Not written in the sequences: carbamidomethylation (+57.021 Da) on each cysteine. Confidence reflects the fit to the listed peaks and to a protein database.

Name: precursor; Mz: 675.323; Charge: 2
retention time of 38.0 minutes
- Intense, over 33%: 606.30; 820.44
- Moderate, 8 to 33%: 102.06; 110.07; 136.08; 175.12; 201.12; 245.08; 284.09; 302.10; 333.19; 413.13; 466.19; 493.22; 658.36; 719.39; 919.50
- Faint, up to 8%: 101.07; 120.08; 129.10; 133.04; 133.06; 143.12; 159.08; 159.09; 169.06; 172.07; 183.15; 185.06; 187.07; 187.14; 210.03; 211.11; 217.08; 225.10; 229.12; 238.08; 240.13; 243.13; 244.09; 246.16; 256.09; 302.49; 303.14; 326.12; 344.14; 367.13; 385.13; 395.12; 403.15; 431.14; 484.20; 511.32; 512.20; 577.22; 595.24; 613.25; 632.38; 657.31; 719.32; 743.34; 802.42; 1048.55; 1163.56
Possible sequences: {"EGDEVTLICSAR": "99%"}
PTMs: only the fixed ones
Monoisotopic mass: 1348.6293 Da
Share of listed intensity explained: 69%
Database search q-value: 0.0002
Organism: Homo sapiens
Precursor neutral mass: 1348.631 Da
Stretches of unproven order: E1-G2
Fragment annotation: 102.06 (a1) | 133.04 (imm. C(cam)) | 159.08 (a2) | 169.06 (b2-H2O) | 175.12 (y1) | 187.07 (b2) | 201.12 (int. VT) | 211.11 (int. EV-H2O) | 217.08 (int. DE-CO) | 229.12 (int. EV) | 245.08 (int. DE) | 246.16 (y2) | 284.09 (b3-H2O) | 302.10 (b3) | 333.19 (y3) | 344.14 (int. DEV) | 403.15 (a4) | 413.13 (b4-H2O) | 431.14 (b4) | 493.22 (y4) | 512.20 (b5-H2O) | 606.30 (y5) | 613.25 (b6-H2O) | 719.39 (y6) | 802.42 (y7-H2O) | 820.44 (y7) | 919.50 (y8) | 1048.55 (y9) | 1163.56 (y10)

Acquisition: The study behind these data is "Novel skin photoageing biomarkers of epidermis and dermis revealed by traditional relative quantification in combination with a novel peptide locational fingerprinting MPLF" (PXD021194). Biological source: Homo sapiens. The digest was prepared with trypsin. Spectrometer: Q Exactive.